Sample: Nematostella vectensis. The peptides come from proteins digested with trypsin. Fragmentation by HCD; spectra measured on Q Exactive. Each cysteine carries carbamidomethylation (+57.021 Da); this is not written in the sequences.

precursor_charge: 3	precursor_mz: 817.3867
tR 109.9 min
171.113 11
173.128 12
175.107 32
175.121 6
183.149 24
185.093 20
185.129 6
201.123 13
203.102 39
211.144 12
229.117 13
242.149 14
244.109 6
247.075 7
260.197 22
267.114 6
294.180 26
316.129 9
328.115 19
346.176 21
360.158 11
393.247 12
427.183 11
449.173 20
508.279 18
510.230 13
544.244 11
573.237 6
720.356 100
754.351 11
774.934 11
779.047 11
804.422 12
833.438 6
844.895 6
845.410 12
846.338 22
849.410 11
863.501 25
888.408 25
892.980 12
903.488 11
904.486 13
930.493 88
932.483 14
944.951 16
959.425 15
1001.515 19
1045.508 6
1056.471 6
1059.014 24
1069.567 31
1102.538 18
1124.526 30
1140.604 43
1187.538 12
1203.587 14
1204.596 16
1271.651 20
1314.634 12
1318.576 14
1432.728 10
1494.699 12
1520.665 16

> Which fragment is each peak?
internal IS-CO (173.128); a2 (175.107); internal PL-CO (183.149); b2-H2O (185.093); internal IS (201.123); b2 (203.102); internal PL (211.144); internal DL (229.117); internal MD (247.075); y2 (294.180); b3-H2O (316.129); internal PDD (328.115); internal MDL (360.158); y3 (393.247); internal PDDV (427.183); b4 (449.173); y4 (508.279); b5-H2O (544.244); y6 (720.356); y7 (833.438); y15++ (844.895); y16++ (888.408); y8 (930.493); y17++ (944.951); y18++ (1001.515); y9 (1045.508); y19++ (1059.014); y10 (1102.538); y20++ (1124.526); y11 (1203.587); y11 iso1 (1204.596); y12-NH3 (1314.634); y13 (1494.699); b14 (1520.665)

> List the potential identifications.
TTMDLISGHYQTGDPLPDDVFK
Certainty: 99%

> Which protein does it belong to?
oligopeptidase A (NEMVEDRAFT_v1g114762, A7SDW2), residues 524 to 545.

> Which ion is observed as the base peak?
The ion y6 accounts for m/z 720.356: the last 6 residues (PDDVFK), charge 1+.